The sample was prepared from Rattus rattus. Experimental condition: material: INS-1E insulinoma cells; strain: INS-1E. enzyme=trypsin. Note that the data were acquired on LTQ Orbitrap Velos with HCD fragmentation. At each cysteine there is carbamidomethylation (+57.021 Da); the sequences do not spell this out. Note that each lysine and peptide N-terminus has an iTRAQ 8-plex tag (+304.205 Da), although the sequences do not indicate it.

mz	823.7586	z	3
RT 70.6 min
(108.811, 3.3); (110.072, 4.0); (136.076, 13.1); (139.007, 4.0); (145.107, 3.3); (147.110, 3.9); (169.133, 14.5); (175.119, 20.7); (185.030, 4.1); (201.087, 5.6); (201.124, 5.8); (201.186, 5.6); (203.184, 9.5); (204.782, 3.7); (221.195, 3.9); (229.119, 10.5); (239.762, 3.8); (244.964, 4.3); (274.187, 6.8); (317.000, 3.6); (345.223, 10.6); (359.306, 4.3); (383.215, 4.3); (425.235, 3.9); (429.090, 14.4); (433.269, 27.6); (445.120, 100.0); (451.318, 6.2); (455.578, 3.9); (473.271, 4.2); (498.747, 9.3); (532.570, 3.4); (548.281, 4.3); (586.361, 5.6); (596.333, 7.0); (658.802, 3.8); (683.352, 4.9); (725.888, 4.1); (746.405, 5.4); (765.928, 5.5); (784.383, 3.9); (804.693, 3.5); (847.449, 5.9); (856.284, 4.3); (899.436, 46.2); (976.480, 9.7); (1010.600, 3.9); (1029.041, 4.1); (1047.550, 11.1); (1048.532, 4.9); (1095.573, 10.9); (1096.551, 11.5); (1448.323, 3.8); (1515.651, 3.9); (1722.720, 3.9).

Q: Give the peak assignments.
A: 175.119 is y1 +R, 274.187 is y2 +V, 345.223 is y3 +A, 586.361 is y5 +QL, 746.405 is y6 +C, 847.449 is y7 +T, 976.480 is y8 +E, 1047.550 is y9 +A, 433.269 is b1 +Q, 596.333 is b2 +Y, 683.352 is b3 +S, 784.383 is b4 +T, 899.436 is b5 +D, 1095.573 is b7 +PV, 425.235 is internal PVVE, 136.076 is immonium Y

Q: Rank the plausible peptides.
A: QYSTDPVVEVAETCQLAVR
P(correct): 0.99

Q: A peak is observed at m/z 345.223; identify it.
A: m/z 345.223, ion y3, the last 3 residues (AVR), charge 1+.